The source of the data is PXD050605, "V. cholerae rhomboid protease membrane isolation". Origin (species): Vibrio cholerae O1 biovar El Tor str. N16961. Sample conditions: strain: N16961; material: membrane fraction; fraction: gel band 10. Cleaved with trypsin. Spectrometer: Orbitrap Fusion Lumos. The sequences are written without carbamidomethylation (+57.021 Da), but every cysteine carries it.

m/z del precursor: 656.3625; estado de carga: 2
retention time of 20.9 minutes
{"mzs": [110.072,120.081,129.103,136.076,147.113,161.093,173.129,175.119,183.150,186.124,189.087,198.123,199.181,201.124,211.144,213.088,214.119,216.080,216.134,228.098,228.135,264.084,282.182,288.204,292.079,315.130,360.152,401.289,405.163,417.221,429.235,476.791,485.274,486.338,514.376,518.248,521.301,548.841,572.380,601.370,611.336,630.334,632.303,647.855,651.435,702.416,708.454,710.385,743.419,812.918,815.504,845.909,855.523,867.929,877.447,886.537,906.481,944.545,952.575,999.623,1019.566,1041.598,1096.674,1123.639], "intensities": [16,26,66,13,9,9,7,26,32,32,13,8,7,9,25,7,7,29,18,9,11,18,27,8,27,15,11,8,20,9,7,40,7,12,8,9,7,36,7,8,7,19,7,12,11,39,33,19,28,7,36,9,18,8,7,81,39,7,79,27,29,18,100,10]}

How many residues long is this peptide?
Residues: 12.

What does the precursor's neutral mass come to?
Multiplying (m/z − 1.00728) by 2 gives a neutral mass of 1310.710 Da.

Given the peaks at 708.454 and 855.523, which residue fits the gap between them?
Delta = 147.069; match: phenylalanine (F) (residue mass 147.068).

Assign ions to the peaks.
{"952.58": "y8", "476.79": "y8(2+)", "708.45": "y6", "120.08": "Imm-F", "175.12": "y1", "855.52": "y7", "110.07": "Imm-H", "189.09": "b2", "647.86": "precursor-NH3(2+)", "360.15": "b4", "651.44": "y5", "1123.64": "y10", "161.09": "a2", "228.10": "b3-H2O", "288.20": "y2", "514.38": "y4", "401.29": "y3"}

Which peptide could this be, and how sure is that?
TSGNPFGHIILR (0.99)

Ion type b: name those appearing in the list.
b2 and b4.

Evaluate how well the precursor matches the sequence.
A theoretical m/z of 656.3620 puts the error at +0.7 ppm.